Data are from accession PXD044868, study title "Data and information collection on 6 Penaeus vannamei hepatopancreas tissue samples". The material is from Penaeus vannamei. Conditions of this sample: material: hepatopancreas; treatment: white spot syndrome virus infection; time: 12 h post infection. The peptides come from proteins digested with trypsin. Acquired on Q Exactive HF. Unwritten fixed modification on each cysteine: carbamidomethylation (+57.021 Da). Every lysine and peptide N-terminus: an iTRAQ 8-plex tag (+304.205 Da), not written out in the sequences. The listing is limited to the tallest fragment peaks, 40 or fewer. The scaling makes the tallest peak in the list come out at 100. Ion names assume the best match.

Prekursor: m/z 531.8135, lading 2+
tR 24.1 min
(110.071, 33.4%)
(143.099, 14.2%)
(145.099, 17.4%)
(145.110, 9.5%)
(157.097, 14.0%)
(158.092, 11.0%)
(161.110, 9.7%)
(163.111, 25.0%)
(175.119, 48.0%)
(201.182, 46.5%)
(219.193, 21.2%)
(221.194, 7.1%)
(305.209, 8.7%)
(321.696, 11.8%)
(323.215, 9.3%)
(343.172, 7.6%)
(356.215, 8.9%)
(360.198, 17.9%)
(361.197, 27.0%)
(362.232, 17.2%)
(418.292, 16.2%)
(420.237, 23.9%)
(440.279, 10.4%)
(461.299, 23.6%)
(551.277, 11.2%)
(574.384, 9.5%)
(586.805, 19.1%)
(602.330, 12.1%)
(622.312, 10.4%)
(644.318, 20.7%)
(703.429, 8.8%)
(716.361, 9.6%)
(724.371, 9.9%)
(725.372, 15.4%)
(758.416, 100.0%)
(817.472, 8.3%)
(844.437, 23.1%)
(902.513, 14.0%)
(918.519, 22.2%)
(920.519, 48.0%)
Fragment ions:
| m/z | ion |
|---|---|
| 175.12 | y1 |
| 461.30 | b2 |
| 360.20 | y3 |
| 362.23 | b1 |
| 602.33 | y5 |
| 158.09 | y1-NH3 |
| 574.38 | b3 |
| 703.43 | b4 |
| 817.47 | b5 |
| 343.17 | y3-NH3 |
Best candidate: GVLENAR [99%]
Mods: only the fixed ones | Elemental formula: C38[13C]7H79N14[15N]O14 | Monoisotopic mass: 1061.6136 Da | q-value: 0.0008 | Protein: Putative metalloreductase STEAP3 isoform X6 (C7M84_004491, A0A3R7PMM3) | Protein positions: 125-131 | Organism: Penaeus vannamei